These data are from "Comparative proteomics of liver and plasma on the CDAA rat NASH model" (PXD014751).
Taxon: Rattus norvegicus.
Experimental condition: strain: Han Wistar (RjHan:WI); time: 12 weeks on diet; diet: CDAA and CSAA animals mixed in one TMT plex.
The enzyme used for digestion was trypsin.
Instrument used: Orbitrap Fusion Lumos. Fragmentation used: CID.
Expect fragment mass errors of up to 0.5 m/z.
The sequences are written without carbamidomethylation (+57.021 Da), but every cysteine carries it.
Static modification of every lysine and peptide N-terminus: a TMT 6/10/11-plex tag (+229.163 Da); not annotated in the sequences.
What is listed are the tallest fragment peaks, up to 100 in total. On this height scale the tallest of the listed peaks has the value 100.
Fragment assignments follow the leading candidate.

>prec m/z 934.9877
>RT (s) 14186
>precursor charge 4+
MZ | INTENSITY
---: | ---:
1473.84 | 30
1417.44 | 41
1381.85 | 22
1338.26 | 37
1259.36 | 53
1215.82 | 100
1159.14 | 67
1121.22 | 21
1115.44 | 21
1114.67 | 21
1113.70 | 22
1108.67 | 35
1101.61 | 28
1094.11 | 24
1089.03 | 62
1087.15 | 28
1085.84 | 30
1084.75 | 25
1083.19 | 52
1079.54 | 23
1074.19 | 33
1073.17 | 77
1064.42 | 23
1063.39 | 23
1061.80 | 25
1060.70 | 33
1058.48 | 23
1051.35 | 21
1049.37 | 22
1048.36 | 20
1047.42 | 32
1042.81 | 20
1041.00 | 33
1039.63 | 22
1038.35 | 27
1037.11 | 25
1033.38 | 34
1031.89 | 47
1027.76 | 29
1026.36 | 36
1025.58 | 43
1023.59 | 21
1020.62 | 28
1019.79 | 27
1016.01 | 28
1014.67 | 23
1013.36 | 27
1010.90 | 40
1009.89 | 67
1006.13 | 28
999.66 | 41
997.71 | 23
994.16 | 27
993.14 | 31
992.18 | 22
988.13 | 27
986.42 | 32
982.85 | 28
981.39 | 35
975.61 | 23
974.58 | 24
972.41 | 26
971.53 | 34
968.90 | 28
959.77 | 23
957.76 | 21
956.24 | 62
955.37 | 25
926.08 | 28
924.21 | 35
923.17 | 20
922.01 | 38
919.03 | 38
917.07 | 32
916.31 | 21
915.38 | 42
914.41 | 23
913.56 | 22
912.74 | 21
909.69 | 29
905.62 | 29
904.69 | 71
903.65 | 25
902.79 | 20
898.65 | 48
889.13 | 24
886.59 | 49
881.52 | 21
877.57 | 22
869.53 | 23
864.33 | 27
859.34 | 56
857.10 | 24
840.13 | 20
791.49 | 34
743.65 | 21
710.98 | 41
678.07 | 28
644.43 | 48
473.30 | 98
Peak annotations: b18++ 1215.82, y2 473.30, b15++ 1073.17, y6 904.69, b17++ 1159.14, b13++ 956.24, b19++ 1259.36, y6-H2O or a6 886.59, y4 644.43, b12++ 898.65, b14++ 999.66, b23++ 1417.44, b21++ 1338.26, y17++ 971.53, y5 791.49, b24++ 1473.84, y6 iso1 905.62, b16++ 1101.61, y16++ or b6 914.41, b22++ 1381.85, b10++ 743.65
Proposed peptide: LLVVYPWTQRYFDSFGDLSSASAIM(+15.99)GNPK (prob. 99%)
Modifications: oxidation on M25; Error: -4.3 ppm; Intensity explained: 31%; Bond coverage: 15 of 28